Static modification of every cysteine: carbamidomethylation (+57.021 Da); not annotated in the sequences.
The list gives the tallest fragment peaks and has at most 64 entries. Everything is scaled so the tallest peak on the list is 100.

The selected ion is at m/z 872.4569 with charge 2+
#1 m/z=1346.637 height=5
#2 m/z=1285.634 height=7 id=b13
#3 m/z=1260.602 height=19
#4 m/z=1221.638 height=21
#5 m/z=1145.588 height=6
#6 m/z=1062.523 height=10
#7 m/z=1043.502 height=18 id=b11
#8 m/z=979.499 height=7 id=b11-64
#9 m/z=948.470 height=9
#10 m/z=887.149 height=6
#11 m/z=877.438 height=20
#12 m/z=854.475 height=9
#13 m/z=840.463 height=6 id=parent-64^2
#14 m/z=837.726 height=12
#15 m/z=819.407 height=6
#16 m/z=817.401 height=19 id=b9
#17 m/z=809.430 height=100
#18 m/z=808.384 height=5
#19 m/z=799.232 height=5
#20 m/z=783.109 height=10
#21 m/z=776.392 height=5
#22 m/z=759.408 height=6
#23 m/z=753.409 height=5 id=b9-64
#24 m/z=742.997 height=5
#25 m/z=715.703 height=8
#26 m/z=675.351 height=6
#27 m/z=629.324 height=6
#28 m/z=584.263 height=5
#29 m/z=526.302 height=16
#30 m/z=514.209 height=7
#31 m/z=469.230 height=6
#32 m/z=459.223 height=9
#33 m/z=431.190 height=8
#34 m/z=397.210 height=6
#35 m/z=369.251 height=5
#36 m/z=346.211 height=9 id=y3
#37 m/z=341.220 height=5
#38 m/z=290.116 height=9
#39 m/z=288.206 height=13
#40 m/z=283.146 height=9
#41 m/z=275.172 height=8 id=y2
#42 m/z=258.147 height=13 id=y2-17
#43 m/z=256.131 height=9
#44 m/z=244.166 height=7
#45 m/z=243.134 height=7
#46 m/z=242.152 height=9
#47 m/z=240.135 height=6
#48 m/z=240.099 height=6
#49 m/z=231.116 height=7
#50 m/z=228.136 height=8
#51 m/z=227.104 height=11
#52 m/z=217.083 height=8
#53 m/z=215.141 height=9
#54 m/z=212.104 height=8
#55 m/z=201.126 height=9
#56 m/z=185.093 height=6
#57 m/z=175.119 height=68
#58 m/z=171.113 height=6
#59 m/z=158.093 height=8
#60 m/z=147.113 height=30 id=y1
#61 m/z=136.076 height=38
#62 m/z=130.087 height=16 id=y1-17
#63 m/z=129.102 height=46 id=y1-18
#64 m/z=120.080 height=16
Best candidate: RAM[Oxidation]ISGGGAPEIEIAQK
Assignment confidence: probable
Modifications: oxidation on M3
Bond coverage: 6 of 16
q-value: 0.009
Source protein: T-complex protein 1 subunit delta (G4VHD9)
Organism: Schistosoma mansoni
Measured neutral mass: 1742.899 Da

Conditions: Derived from Schistosoma mansoni. Sample conditions: material: male head; time: adult, 45 days after mouse infection; sex: male. enzyme=trypsin.